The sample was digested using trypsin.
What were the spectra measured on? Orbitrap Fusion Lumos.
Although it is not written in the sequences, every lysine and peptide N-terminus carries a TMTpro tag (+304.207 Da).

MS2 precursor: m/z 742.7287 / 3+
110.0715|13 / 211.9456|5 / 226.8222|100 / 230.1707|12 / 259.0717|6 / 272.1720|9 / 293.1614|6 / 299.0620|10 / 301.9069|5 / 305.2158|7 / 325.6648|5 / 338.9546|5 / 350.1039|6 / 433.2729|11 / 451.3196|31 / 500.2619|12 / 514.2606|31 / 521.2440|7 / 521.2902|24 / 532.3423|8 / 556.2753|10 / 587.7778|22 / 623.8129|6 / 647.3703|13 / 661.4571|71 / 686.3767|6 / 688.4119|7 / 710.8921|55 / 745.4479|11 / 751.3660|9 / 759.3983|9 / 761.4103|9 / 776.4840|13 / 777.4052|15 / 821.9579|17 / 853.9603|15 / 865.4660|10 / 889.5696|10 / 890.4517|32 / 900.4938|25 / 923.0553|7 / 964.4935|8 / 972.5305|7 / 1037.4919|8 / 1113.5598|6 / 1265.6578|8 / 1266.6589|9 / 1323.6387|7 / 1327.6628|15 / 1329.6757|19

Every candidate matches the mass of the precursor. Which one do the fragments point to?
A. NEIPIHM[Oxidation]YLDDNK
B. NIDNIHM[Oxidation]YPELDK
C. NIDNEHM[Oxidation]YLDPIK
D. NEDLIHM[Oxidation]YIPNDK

(C)
b and y ions matched: 1 for A, 4 for B, 10 for C and 1 for D.

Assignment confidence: 0.99
Ion assignments:
imm. H: 110.0715
tag ion: 305.2158
y1: 451.3196
b6^2+: 514.2606
b2: 532.3423
b7^2+: 587.7778
b3: 647.3703
y3: 661.4571
b4: 761.4103
y4: 776.4840
y5: 889.5696
b5: 890.4517